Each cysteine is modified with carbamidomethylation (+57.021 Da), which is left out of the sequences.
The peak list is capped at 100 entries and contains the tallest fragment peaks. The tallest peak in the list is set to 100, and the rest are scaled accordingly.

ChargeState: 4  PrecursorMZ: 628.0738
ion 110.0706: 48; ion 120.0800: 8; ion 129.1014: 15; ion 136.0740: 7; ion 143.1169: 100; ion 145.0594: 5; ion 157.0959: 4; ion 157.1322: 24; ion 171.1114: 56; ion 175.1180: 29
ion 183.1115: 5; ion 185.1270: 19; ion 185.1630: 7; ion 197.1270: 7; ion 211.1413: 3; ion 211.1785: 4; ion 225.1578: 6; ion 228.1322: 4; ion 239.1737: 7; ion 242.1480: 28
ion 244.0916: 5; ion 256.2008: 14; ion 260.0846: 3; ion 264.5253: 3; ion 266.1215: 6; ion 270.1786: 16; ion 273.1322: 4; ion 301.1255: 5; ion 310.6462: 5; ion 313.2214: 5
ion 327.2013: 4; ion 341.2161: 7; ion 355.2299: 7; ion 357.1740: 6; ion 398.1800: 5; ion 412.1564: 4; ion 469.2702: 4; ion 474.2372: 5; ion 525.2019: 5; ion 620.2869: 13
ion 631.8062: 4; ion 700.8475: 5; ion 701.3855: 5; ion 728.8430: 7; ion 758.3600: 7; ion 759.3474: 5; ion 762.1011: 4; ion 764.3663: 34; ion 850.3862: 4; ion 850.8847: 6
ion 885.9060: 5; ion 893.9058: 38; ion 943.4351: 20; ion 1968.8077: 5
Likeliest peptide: AVVGLALVSGDAGHLSDVLDRCER
How sure: very strong, 99%
Modified residues: only the fixed ones
Calculated monoisotopic mass: 2508.2755 Da
Explained intensity: 78%
Backbone bonds with an ion: 12 of 23
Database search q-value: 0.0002
Neutral mass: 2508.266 Da
Residues whose order the peaks leave open: A1-V2, L5-L7, G10-D11, G13-H14, L15-D17, V18-D20, R21-E23
Identified fragments: 175.1180 y1, 620.2869 y4, 310.6462 y4^2, 474.2372 y7^2, 631.8062 y10^2, 728.8430 y12^2, 764.3663 y13^2, 850.3862 y15^2, 893.9058 y16^2, 943.4351 y17^2, 171.1114 b2, 270.1786 b3, 327.2013 b4, 143.1169 a2, 129.1014 VG-CO internal, 145.0594 SG internal, 157.0959 VG internal, 157.1322 LA-CO internal, 185.1270 LA internal, 242.1480 GLA internal, 244.0916 GDA internal, 260.0846 SGD internal, 266.1215 AGH internal, 341.2161 VGLA internal, 355.2299 GLAL internal, 110.0706 imm H, 850.8847 y15^2 M+1

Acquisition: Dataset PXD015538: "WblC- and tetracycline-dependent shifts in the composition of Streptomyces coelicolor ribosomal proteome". The origin of the sample is Streptomyces coelicolor A3(2). YEME cultures treated with 0.25 µg/ml tetracycline for 2 h; 70S ribosomes purified by sucrose gradient, urea denatured, reduced, alkylated, trypsin digested, C18 cleaned; nanoLC C18 100 min gradient, Q Exactive HCD, label-free quantification in MaxQuant. Digestion was done with trypsin. Mass spectrometer: Q Exactive. Fragmentation method: HCD.